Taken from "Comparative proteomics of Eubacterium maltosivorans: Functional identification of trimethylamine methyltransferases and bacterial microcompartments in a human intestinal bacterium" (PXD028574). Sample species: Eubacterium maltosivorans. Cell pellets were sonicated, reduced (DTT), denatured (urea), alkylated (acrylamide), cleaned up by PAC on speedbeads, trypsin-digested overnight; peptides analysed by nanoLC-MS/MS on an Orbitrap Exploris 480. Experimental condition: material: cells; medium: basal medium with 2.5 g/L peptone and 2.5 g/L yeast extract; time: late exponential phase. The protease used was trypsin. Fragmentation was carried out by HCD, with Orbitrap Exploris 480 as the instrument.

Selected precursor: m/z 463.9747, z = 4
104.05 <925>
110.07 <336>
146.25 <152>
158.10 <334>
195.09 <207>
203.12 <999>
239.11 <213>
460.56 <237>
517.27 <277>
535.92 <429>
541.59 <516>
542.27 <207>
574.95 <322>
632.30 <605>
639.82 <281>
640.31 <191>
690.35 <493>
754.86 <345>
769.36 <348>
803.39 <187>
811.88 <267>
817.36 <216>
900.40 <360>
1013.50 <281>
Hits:
1. MVNETHKIMHDDNIR, confident
Mods: none; Calculated mass: 1851.8720 Da; Precursor error: -1.2 ppm; Matched intensity: 76%; Bond coverage: 9 of 14; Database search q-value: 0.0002; Order taken from the database: M1-V2, H6-K7, D12-R15
Explained peaks:
  203.12 a2
  104.05 imm M
  632.30 y5
  541.59 y13+++
  690.35 y11++
  900.40 y7
  769.36 y6
  754.86 y12++
  110.07 imm H
  639.82 y10++
  1013.50 y8
  517.27 y4
  811.88 y13++
  460.56 y11+++
  239.11 internal-TH
  803.39 y13-NH3++